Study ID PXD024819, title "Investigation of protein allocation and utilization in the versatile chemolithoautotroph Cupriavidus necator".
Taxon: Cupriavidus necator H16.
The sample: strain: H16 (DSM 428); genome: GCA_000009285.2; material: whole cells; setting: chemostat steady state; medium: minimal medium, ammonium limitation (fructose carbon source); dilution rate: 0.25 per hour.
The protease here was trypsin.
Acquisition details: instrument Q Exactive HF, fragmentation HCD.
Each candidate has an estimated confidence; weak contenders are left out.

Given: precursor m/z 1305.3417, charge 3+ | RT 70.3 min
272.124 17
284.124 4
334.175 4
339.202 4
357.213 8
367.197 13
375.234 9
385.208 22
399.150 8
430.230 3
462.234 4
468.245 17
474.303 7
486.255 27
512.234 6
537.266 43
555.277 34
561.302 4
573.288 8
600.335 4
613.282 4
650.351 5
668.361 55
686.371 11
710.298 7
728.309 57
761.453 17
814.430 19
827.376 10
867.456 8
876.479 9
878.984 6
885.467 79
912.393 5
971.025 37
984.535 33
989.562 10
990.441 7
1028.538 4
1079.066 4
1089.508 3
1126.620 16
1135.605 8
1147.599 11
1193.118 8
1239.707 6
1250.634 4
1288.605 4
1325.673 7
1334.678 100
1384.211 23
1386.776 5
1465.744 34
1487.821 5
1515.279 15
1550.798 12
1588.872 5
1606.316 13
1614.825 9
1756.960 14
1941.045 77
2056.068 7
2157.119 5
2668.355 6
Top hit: [Delta:H(2)C(2)]-TGSITSIQAVYVPADDLTDPSPATTFLHLDSTVVLSR
Confidence: highly likely, 90%
Modified residues: an acetaldehyde adduct on the N-terminus
Share of listed intensity explained: 85%
Bonds covered: 27 of 36
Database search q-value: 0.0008
Protein match: ATP synthase subunit beta (atpD, Q0K5M7)
Protein's organism: Cupriavidus necator
Precursor neutral mass: 3913.003 Da
Order not fixed by the main ion series: T1-S3, P13-A14, P20-S21, P22-A23, S31-V33, L35-R37
Interpreted peaks: 375.234 [y3]; 474.303 [y4]; 761.453 [y7]; 876.479 [y8]; 989.562 [y9]; 1126.620 [y10]; 1239.707 [y11]; 1386.776 [y12]; 1487.821 [y13]; 1588.872 [y14]; 1756.960 [y16]; 878.984 [y16²⁺]; 1941.045 [y18]; 971.025 [y18²⁺]; 2056.068 [y19]; 1028.538 [y19²⁺]; 2157.119 [y20]; 1079.066 [y20²⁺]; 1135.605 [y21²⁺]; 1193.118 [y22²⁺]; 1250.634 [y23²⁺]; 2668.355 [y25]; 1334.678 [y25²⁺]; 1384.211 [y26²⁺]; 1465.744 [y27²⁺]; 1515.279 [y28²⁺]; 1550.798 [y29²⁺]; 1614.825 [y30²⁺]; 272.124 [b3]; 385.208 [b4]; 486.255 [b5]; 573.288 [b6]; 686.371 [b7]; 814.430 [b8]; 885.467 [b9]; 984.535 [b10]; 1147.599 [b11]; 430.230 [y8-NH3²⁺]; 1325.673 [y25-H2O²⁺]; 1606.316 [y30-NH3²⁺]; 367.197 [b4-H2O]; 468.245 [b5-H2O]; 555.277 [b6-H2O]; 668.361 [b7-H2O]; 867.456 [b9-H2O]; 357.213 [a4]; 284.124 [internal PAD]; 334.175 [internal AVY]; 399.150 [internal PADD]; 462.234 [internal QAVY]; 512.234 [internal PADDL]; 613.282 [internal PADDLT]